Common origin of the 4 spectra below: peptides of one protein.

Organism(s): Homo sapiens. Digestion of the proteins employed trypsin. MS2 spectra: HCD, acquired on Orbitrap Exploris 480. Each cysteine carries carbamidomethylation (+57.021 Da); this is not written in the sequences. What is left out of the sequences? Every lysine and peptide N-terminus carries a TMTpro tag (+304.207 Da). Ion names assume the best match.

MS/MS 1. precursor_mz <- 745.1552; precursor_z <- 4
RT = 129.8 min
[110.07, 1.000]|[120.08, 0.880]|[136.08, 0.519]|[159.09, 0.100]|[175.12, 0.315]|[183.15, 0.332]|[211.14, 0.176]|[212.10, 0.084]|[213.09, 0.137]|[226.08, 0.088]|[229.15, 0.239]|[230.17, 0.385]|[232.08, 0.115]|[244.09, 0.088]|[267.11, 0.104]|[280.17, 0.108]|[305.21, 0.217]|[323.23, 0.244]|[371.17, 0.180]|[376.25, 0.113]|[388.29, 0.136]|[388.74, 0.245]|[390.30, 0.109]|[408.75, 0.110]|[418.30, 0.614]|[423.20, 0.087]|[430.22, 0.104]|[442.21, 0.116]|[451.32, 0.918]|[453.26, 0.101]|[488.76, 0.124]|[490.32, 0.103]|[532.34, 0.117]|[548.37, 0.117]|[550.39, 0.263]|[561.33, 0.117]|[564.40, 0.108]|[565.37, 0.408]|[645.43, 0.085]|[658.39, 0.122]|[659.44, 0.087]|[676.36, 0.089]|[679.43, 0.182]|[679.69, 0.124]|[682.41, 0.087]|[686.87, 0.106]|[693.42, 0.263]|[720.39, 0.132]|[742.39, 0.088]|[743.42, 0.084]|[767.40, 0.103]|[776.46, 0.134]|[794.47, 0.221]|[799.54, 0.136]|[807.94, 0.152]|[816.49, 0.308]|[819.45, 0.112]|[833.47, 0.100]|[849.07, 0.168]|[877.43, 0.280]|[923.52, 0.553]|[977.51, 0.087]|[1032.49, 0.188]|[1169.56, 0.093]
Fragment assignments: 451.32: y1 | 550.39: y2 | 679.43: y3 | 816.49: y4 | 408.75: y4²⁺ | 686.87: y10²⁺ | 418.30: b1 | 565.37: b2 | 693.42: b3 | 794.47: b4 | 923.52: b5 | 742.39: y11-NH3²⁺ | 776.46: b4-H2O | 390.30: a1 | 183.15: internal PL-CO | 211.14: internal PL | 232.08: internal CA | 244.09: internal QD | 267.11: internal HE | 371.17: internal PLC | 442.21: internal PLCA | 110.07: imm H | 120.08: imm F | 305.21: tag ion
Interpretation: LFQTEPLCAIQDAEGAIHEVK
Assignment confidence: high
Other possibilities: -

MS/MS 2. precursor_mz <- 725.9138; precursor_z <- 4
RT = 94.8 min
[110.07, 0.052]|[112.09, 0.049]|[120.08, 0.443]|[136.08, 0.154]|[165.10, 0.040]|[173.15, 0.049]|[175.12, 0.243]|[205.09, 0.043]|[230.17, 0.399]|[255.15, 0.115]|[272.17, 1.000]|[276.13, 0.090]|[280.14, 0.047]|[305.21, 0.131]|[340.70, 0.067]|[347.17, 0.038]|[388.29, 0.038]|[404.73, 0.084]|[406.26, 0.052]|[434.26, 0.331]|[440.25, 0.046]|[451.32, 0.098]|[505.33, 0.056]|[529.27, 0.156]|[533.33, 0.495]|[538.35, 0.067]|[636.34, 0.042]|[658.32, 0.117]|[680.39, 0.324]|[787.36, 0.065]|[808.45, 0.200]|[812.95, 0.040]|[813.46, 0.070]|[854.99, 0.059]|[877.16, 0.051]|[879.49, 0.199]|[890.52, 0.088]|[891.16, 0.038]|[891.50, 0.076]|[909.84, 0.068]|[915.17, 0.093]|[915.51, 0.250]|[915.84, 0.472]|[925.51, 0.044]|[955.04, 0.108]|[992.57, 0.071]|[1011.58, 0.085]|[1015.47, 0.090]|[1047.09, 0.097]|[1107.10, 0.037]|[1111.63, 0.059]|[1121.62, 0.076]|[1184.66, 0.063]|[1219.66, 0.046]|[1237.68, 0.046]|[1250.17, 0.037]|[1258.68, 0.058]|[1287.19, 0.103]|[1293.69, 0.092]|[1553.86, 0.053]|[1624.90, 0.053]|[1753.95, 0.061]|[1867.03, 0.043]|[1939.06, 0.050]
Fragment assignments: 175.12: y1 | 272.17: y2 | 529.27: y4 | 658.32: y5 | 787.36: y6 | 1219.66: y7 | 854.99: y9²⁺ | 890.52: y10²⁺ | 955.04: y11²⁺ | 1011.58: y12²⁺ | 1047.09: y13²⁺ | 1184.66: y15²⁺ | 434.26: b1 | 533.33: b2 | 680.39: b3 | 808.45: b4 | 879.49: b5 | 992.57: b6 | 1121.62: b7 | 877.16: b15³⁺ | 255.15: y2-NH3 | 406.26: a1 | 505.33: a2 | 276.13: internal FQ | 347.17: internal FQA | 112.09: imm R-NH3 | 120.08: imm F | 305.21: tag ion
Interpretation: EVFQALEAGKKEEQEPR
Assignment confidence: high
Other possibilities: -

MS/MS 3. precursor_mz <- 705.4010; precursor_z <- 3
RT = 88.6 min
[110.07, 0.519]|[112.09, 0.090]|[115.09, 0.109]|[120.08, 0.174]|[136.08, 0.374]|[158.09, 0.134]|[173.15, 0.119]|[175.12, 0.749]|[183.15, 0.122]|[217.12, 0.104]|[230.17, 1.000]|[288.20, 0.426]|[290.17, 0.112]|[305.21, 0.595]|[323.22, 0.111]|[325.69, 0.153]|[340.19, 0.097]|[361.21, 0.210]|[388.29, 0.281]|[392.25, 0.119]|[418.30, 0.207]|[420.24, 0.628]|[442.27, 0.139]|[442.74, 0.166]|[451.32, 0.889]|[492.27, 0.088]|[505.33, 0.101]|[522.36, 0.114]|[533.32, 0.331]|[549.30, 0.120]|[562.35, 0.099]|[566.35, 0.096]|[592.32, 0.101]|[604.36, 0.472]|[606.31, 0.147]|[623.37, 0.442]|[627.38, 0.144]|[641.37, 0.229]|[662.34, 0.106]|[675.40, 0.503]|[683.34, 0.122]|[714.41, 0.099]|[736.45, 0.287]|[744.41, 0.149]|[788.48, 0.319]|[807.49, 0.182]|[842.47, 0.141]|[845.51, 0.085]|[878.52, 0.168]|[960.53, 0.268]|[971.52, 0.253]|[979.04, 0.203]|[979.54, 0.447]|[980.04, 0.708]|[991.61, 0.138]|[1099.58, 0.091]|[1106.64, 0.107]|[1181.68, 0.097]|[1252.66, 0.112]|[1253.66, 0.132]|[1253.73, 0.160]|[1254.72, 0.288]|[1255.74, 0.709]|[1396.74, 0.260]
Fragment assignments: 175.12: y1 | 288.20: y2 | 627.38: y5 | 714.41: y6 | 842.47: y7 | 971.52: y8 | 1099.58: y9 | 1396.74: y12 | 418.30: b1 | 562.35: b3 | 744.41: b11²⁺ | 158.09: y1-NH3 | 1254.72: b9-H2O | 112.09: imm R-NH3 | 305.21: tag ion
Interpretation: LGSRPSLQEQSPLELR
Assignment confidence: high
Other possibilities: -
Apparently also in the isolation window: DLAALGDK/2 at m/z 705.93, with 451.32: y1 | 533.32: b2 | 566.35: y2 | 604.36: b3 | 623.37: y3 | 675.40: b4 | 736.45: y4 | 788.48: b5 | 807.49: y5 | 845.51: b6 | 878.52: y6 | 960.53: b7 | 991.61: y7

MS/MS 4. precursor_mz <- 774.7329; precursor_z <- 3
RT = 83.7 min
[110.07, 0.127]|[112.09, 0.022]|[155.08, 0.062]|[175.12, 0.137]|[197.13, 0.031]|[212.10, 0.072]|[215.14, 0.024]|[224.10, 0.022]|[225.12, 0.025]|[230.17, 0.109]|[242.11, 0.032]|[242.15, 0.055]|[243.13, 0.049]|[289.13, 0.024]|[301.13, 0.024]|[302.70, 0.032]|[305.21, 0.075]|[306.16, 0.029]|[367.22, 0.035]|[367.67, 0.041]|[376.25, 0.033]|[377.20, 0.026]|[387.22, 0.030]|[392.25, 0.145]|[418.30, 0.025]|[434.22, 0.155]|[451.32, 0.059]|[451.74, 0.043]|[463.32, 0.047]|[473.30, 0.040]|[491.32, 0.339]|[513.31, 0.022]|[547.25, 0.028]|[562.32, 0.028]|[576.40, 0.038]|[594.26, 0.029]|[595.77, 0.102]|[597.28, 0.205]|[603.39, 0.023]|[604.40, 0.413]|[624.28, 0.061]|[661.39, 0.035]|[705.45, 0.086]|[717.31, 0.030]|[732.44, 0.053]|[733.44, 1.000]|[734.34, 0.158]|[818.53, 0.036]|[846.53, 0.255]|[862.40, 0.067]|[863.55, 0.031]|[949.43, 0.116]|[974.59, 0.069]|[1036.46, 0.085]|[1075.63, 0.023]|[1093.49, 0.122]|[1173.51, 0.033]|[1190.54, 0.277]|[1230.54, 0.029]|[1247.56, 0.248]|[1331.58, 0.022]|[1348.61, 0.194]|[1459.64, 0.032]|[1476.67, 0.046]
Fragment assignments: 175.12: y1 | 306.16: y2 | 377.20: y3 | 434.22: y4 | 597.28: y5 | 734.34: y6 | 367.67: y6²⁺ | 862.40: y7 | 949.43: y8 | 1036.46: y9 | 1093.49: y10 | 547.25: y10²⁺ | 1190.54: y11 | 595.77: y11²⁺ | 1247.56: y12 | 624.28: y12²⁺ | 1348.61: y13 | 1476.67: y14 | 392.25: b1 | 491.32: b2 | 604.40: b3 | 733.44: b4 | 846.53: b5 | 974.59: b6 | 1075.63: b7 | 289.13: y2-NH3 | 717.31: y6-NH3 | 1173.51: y11-NH3 | 1230.54: y12-NH3 | 1331.58: y13-NH3 | 1459.64: y14-NH3 | 473.30: b2-H2O | 463.32: a2 | 576.40: a3 | 705.45: a4 | 818.53: a5 | 155.08: internal GP | 212.10: internal GPG | 215.14: internal LE-CO | 224.10: internal PGS-H2O | 225.12: internal LE-H2O | 242.11: internal PGS | 242.15: internal LQ | 243.13: internal LE | 301.13: internal HY | 594.26: internal PGSSQH | 110.07: imm H | 112.09: imm R-NH3 | 305.21: tag ion
Interpretation: SVLELQTGPGSSQHYGAMR
Assignment confidence: high
Other possibilities: -

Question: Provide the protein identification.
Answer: Xin actin-binding repeat-containing protein 1 (XIRP1, Q702N8).